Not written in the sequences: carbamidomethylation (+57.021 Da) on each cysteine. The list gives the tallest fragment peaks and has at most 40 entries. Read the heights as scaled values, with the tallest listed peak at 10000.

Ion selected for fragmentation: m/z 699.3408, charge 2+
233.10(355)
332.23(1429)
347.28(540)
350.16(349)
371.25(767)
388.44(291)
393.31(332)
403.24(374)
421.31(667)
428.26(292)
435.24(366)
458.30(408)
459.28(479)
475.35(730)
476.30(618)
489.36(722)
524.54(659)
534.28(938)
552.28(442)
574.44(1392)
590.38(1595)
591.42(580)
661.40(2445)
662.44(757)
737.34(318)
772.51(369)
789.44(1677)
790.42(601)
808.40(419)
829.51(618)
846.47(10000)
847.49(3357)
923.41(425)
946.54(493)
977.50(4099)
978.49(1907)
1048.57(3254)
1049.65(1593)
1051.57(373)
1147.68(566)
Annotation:
347.28,y3
475.35,y4
590.38,y5
661.40,y6
789.44,y7
846.47,y8
977.50,y9
489.36,y9++
1048.57,y10
1147.68,y11
574.44,y11++
350.16,b3
421.31,b4
552.28,b5
737.34,b7
808.40,b8
923.41,b9
1051.57,b10
458.30,y4-NH3
772.51,y7-NH3
829.51,y8-NH3
233.10,b2-H2O
332.23,b3-H2O
403.24,b4-H2O
534.28,b5-H2O
393.31,a4
662.44,y6 13C
847.49,y8 13C
978.49,y9 13C
1049.65,y10 13C
First choice: YSVAMGQADQSLK
P(correct): 0.99
Modified residues: none
Calculated monoisotopic mass: 1396.6657 Da
Error: +1.0 ppm
Share of listed intensity explained: 89%
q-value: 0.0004
Species: Mesomycoplasma hyopneumoniae

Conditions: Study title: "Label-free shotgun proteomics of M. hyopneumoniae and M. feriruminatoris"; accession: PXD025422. The study's record names Mesomycoplasma hyopneumoniae 232 and Mycoplasma feriruminatoris. Experimental condition: strain: 232; material: cells; medium: Hayflick medium without glucose with 0.5% sodium pyruvate; time: 48 h growth. Cleaved with trypsin. Fragmentation was carried out by CID, with LTQ Orbitrap Velos as the instrument. Low-resolution MS/MS; allow 0.5 m/z on fragment masses.